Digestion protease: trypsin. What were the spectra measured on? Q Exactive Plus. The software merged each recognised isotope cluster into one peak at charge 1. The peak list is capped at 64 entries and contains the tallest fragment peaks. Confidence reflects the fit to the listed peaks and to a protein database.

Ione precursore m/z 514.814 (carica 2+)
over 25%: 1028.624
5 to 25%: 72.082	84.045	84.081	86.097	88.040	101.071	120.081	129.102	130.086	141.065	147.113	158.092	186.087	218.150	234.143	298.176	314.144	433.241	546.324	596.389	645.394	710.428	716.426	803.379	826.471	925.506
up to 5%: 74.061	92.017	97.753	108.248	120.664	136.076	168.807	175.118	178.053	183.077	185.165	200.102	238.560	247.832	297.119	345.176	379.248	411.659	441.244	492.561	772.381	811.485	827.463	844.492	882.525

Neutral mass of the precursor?
1027.613 Da, found by subtracting 1.00728 from the m/z and multiplying the difference by 2.

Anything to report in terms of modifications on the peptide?
Nope.

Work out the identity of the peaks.
y1 = 147.113, y2 = 218.150, y4 = 433.241, y6 = 645.394, b6 = 596.389, b7 = 710.428, b8 = 811.485, b9 = 882.525, y1-H2O = 129.102, y1-NH3 = 130.086, prec = 1028.624, imm V = 72.082, imm T = 74.061, imm K-NH3 = 84.081, imm L/I = 86.097

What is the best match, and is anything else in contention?
RLGGLVNTAK
Posterior probability: 0.99
Other candidates: none found